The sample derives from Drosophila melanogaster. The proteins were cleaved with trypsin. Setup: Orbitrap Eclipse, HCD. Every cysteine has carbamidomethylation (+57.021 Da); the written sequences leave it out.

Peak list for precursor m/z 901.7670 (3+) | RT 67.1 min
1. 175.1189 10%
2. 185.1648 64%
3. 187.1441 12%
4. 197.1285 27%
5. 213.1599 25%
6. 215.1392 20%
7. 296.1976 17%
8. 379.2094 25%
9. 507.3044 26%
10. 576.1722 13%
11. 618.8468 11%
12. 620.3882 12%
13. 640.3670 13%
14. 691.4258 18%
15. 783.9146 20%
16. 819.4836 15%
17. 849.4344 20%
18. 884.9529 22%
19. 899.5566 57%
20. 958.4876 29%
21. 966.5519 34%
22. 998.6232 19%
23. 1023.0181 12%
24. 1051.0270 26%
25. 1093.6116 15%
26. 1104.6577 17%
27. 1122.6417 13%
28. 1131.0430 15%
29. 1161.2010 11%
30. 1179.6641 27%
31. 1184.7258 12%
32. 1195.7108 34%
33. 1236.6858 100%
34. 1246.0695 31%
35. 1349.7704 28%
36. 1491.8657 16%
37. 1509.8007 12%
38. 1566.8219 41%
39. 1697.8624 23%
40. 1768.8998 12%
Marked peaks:
175.1189  y1
185.1648  a2
213.1599  b2
379.2094  y3
507.3044  y4
618.8468  y12(2+)
620.3882  y5
691.4258  y6
783.9146  y15(2+)
819.4836  y7
849.4344  y16(2+)
884.9529  y17(2+)
958.4876  y18(2+)
966.5519  y8
1051.0270  y21(2+)
1122.6417  y10
1131.0430  y22(2+)
1179.6641  y11
1236.6858  y12
1246.0695  y24(2+)
1349.7704  y13
1509.8007  y14
1566.8219  y15
1697.8624  y16
1768.8998  y17
Call: IVDDCGGAFAMGCIGGGVFQAIKGFR
Confidence: secure, 99%
Modifications: only the fixed ones
Chemical formula: C118H183N33O34S3
Calculated monoisotopic mass: 2702.2767 Da
Explained intensity: 69%
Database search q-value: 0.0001